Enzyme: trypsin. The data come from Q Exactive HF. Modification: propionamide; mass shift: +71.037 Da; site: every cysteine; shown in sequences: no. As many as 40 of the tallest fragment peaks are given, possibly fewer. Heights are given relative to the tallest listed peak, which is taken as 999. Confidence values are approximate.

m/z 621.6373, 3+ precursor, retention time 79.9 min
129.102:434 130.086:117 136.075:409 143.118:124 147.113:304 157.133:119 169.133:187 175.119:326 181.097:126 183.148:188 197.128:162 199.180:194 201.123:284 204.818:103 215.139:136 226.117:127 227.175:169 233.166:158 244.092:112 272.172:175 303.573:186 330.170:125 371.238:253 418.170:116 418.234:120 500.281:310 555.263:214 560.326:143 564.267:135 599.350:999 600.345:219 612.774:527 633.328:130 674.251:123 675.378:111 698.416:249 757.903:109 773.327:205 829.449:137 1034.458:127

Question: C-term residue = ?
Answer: R, arginine.

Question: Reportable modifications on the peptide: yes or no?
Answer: No reportable modification.

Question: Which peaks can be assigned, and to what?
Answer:
y5	599.35
y1	175.12
y4	500.28
y3	371.24
y6	698.42
b7	773.33
y2	272.17
y7	829.45
b9	1034.46
b6	674.25

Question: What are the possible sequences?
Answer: VDSEENVFNMVVEVPR
Match confidence: confident

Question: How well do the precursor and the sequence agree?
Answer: The error is +1.1 ppm, given a calculated m/z of 621.6366.

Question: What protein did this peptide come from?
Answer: inorganic diphosphatase (PPA2, Q2KIV7), residues 78 to 93.